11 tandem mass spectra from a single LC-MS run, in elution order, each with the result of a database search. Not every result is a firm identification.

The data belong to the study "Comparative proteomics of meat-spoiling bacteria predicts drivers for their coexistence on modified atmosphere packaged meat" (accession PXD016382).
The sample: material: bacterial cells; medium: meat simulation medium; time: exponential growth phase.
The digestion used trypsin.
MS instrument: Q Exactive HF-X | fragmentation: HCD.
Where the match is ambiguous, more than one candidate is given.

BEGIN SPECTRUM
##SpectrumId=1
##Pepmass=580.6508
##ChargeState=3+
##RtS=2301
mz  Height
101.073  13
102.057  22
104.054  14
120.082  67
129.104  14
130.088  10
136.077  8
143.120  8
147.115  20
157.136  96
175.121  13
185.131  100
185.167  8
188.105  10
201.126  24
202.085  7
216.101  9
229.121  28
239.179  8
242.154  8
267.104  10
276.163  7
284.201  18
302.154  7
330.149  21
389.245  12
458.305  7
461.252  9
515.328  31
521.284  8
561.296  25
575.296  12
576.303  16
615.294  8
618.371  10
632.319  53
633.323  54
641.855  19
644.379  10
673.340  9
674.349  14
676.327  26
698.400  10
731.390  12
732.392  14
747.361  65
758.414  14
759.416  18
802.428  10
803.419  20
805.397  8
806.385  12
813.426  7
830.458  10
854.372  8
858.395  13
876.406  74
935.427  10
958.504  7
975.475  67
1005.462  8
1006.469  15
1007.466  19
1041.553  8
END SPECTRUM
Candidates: {"NTQILQATNHATLTGR at M+1": "possible"}
Interpreted peaks:
  175.121 y1
  618.371 y6
  1041.553 y10
  521.284 y10²⁺
  641.855 y12²⁺
  698.400 y13²⁺
  216.101 b2
  561.296 b10²⁺
  576.303 y11-H2O²⁺
  188.105 a2
  101.073 imm. Q

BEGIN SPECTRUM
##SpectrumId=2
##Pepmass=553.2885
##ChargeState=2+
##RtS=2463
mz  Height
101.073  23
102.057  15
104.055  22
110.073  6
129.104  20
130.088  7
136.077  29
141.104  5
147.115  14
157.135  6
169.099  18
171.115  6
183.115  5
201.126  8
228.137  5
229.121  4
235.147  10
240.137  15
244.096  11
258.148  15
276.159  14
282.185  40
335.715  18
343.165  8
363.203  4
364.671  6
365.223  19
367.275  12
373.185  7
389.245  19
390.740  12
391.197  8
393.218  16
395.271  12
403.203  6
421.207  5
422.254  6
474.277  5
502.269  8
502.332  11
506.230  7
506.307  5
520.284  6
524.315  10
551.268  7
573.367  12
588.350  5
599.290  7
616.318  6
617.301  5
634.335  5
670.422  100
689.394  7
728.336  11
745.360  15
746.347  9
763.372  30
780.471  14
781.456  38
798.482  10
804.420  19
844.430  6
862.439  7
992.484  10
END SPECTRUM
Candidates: {"LGMN(deam)TAADLAK": "probable"}
Precursor mass error: +12.6 ppm
Interpreted peaks:
  147.115 y1
  689.394 y7
  804.420 y8
  992.484 y10
  171.115 b2
  129.104 y1-H2O
  130.088 y1-NH3
  201.126 y2-NH3
  104.055 imm. M

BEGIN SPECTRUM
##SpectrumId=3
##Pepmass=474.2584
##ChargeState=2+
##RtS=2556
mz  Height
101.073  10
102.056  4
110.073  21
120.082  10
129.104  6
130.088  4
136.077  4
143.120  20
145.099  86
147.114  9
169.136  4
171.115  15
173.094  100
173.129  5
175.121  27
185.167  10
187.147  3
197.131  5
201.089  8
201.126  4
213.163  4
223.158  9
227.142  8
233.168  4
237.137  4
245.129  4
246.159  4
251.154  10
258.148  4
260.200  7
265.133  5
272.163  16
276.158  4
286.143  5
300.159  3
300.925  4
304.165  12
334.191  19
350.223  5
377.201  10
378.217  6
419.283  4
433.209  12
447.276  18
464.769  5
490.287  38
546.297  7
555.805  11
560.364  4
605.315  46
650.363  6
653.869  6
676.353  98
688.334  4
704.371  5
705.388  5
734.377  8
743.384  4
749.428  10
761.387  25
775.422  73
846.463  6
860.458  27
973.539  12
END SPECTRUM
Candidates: {"TAVADLMAR": "confident"}
Precursor mass error: +12.3 ppm
Interpreted peaks:
  175.121 y1
  246.159 y2
  377.201 y3
  490.287 y4
  605.315 y5
  676.353 y6
  775.422 y7
  846.463 y8
  173.094 b2
  272.163 b3
  145.099 a2
  143.120 int AV-CO
  171.115 int AV
  286.143 int VAD
  300.159 int ADL

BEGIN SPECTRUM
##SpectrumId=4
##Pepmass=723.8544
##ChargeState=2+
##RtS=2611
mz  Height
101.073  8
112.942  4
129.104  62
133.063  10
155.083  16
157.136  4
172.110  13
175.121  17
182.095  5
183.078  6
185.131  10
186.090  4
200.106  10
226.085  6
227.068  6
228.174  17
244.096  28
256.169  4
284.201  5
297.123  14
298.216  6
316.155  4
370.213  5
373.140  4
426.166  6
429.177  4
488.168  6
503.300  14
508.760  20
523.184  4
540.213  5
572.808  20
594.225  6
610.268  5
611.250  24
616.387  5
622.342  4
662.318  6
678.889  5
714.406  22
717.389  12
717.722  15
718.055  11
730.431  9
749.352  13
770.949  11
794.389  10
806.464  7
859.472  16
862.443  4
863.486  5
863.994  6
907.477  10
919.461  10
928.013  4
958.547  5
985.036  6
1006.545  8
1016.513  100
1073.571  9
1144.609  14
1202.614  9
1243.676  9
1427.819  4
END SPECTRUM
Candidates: {"DQEDVENLGGTLR at M+1": "confident"}
Interpreted peaks:
  175.121 y1
  503.300 y5
  616.387 y6
  730.431 y7
  859.472 y8
  958.547 y9
  1073.571 y10
  1202.614 y11
  244.096 b2
  373.140 b3
  488.168 b4
  226.085 b2-H2O
  227.068 b2-NH3
  101.073 imm. Q

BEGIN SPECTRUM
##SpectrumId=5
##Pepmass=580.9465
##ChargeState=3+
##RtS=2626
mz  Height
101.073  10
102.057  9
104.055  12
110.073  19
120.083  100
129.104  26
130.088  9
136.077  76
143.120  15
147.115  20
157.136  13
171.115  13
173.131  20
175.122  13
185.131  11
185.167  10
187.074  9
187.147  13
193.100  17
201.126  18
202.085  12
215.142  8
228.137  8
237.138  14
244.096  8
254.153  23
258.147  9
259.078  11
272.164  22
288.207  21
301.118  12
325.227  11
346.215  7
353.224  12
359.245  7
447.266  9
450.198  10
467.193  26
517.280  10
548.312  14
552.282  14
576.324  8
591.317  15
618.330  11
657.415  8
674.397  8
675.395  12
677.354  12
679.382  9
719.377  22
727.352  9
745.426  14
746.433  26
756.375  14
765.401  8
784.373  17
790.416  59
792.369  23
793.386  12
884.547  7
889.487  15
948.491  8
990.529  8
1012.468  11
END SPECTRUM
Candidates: {"HVDDIFGYDETTAQK at M+2": "confident"}
Interpreted peaks:
  147.115 y1
  346.215 y3
  447.266 y4
  548.312 y5
  677.354 y6
  1012.468 y9
  237.138 b2
  467.193 b4
  727.352 b6
  784.373 b7
  129.104 y1-H2O
  130.088 y1-NH3
  258.147 y2-NH3
  756.375 a7
  101.073 imm. Q
  102.057 imm. E
  110.073 imm. H
  120.083 imm. F
  136.077 imm. Y

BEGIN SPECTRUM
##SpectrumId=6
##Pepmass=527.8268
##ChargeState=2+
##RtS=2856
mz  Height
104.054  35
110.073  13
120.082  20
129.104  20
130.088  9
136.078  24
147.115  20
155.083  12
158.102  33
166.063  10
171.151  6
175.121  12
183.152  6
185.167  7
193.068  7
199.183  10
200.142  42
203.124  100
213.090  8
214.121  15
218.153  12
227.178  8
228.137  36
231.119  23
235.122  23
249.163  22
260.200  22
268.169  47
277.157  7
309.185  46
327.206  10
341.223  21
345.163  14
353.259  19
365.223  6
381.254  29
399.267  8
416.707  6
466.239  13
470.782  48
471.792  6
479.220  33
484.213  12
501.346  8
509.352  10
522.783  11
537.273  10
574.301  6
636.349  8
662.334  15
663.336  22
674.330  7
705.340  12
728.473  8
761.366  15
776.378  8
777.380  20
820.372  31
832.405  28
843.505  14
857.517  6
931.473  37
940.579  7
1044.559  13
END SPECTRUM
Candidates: {"LPDNIVAIAK at M+1": "probable"}
Interpreted peaks:
  147.115 y1
  218.153 y2
  501.346 y5
  728.473 y7
  843.505 y8
  470.782 y9²⁺
  129.104 y1-H2O
  130.088 y1-NH3
  200.142 y2-H2O
  183.152 a2

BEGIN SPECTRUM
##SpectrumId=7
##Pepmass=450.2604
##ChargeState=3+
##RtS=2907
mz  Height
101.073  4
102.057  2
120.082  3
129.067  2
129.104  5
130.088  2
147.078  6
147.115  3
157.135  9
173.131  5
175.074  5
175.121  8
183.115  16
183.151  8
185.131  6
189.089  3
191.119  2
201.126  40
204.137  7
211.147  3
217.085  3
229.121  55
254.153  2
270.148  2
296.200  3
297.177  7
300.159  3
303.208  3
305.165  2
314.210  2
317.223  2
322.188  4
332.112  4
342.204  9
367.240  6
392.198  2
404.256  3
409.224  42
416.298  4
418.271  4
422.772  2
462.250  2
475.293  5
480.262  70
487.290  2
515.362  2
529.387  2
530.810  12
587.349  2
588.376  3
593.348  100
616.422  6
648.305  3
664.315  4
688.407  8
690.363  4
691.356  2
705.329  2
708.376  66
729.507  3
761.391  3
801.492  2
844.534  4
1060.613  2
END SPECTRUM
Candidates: {"SSISEDLSILKR at M+1": "probable"}
Interpreted peaks:
  175.121 y1
  416.298 y3
  529.387 y4
  616.422 y5
  729.507 y6
  844.534 y7
  422.772 y7²⁺
  487.290 y8²⁺
  1060.613 y9
  530.810 y9²⁺
  587.349 y10²⁺
  175.074 b2
  270.148 b3-H2O
  147.078 a2
  102.057 imm. E

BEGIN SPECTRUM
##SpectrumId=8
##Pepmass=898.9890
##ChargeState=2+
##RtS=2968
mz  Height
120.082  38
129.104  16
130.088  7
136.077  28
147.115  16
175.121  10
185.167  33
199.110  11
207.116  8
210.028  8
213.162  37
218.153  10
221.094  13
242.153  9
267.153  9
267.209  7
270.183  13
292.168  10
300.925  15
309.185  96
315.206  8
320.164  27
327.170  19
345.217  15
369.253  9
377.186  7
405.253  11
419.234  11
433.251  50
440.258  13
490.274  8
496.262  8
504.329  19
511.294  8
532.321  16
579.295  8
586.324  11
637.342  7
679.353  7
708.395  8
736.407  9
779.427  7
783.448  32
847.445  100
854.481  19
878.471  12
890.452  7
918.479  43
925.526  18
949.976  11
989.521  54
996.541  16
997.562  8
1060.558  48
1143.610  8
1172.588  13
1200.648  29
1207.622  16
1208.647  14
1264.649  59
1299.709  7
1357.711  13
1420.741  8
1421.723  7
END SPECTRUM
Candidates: {"LVYGVGFAAAPAM(ox)NTVAK at M+1": "confident"}
Interpreted peaks:
  147.115 y1
  218.153 y2
  679.353 y6
  847.445 y8
  918.479 y9
  989.521 y10
  1060.558 y11
  1207.622 y12
  1420.741 y15
  213.162 b2
  433.251 b4
  532.321 b5
  736.407 b7
  1264.649 b13
  129.104 y1-H2O
  130.088 y1-NH3
  783.448 y8-CH4SO
  854.481 y9-CH4SO
  925.526 y10-CH4SO
  1200.648 y13-CH4SO
  185.167 a2
  405.253 a4
  221.094 int YG
  320.164 int VYG
  377.186 int YGVG
  419.234 int VYGV
  120.082 imm. F
  136.077 imm. Y

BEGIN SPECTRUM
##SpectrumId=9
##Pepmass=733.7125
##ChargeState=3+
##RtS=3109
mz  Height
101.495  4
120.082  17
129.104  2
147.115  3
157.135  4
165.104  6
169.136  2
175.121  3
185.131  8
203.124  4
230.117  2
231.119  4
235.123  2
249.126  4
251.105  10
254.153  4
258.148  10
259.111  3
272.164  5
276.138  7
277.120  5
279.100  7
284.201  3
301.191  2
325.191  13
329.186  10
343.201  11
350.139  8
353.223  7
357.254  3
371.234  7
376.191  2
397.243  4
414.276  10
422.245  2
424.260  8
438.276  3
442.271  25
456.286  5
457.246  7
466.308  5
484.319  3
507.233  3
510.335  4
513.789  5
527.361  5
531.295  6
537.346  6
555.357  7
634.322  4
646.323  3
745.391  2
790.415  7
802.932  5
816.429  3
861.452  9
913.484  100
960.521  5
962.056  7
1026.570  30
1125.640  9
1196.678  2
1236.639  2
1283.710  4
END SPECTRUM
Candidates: {"DYALMPHVHINMYQQPLK at M+1": "likely"}
Interpreted peaks:
  147.115 y1
  357.254 y3
  802.932 y13²⁺
  960.521 y16²⁺
  279.100 b2
  350.139 b3
  646.323 b11²⁺
  129.104 y1-H2O
  251.105 a2

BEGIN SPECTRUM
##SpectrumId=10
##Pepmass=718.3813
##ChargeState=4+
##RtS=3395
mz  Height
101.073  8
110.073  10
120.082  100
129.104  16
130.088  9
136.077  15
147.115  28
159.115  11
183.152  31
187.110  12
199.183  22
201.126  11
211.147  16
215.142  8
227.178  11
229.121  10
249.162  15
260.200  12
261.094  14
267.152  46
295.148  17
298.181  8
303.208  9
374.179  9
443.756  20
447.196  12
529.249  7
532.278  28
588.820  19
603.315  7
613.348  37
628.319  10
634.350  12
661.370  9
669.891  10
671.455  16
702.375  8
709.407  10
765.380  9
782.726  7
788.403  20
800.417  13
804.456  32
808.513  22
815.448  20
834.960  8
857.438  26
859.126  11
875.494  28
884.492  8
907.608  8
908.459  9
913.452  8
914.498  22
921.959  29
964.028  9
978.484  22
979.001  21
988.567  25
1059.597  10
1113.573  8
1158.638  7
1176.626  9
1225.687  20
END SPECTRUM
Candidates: {"FFLVHNGVIENYDELRDTYLQGVK at M+1": "probable"}
Interpreted peaks:
  147.115 y1
  303.208 y3
  661.370 y11²⁺
  800.417 y13²⁺
  857.438 y14²⁺
  921.959 y15²⁺
  1113.573 y19²⁺
  788.403 y20³⁺
  859.126 y22³⁺
  295.148 b2
  914.498 b8
  908.459 b23³⁺
  129.104 y1-H2O
  130.088 y1-NH3
  913.452 y15-NH3²⁺
  267.152 a2
  101.073 imm. Q
  110.073 imm. H
  120.082 imm. F
  136.077 imm. Y

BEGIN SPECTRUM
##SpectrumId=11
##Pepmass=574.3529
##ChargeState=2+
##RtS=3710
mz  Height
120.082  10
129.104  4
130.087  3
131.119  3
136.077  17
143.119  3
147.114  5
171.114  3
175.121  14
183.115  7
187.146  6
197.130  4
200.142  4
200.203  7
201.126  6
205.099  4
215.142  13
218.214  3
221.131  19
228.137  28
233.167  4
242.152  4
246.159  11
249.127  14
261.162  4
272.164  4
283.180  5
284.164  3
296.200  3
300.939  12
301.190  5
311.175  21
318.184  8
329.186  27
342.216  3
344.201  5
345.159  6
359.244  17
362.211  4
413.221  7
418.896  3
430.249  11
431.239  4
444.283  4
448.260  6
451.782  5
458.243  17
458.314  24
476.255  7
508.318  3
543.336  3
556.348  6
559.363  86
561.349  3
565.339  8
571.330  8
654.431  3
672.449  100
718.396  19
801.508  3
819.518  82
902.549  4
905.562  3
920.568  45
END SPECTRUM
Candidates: {"GGLTFLTVLAR": "confident"}
Precursor mass error: +13.2 ppm
Interpreted peaks:
  175.121 y1
  246.159 y2
  359.244 y3
  458.314 y4
  559.363 y5
  672.449 y6
  819.518 y7
  920.568 y8
  228.137 b3
  329.186 b4
  476.255 b5
  902.549 b9
  342.216 y3-NH3
  654.431 y6-H2O
  801.508 y7-H2O
  451.782 y8-H2O²⁺
  311.175 b4-H2O
  458.243 b5-H2O
  571.330 b6-H2O
  200.142 a3
  301.190 a4
  448.260 a5
  143.119 int GL-CO
  171.114 int GL
  183.115 int TV-H2O
  187.146 int LT-CO
  197.130 int LT-H2O
  201.126 int TV
  215.142 int LT
  221.131 int TF-CO
  233.167 int FL-CO
  249.127 int TF
  261.162 int FL
  272.164 int GLT
  344.201 int LTF-H2O
  362.211 int LTF
  120.082 imm. F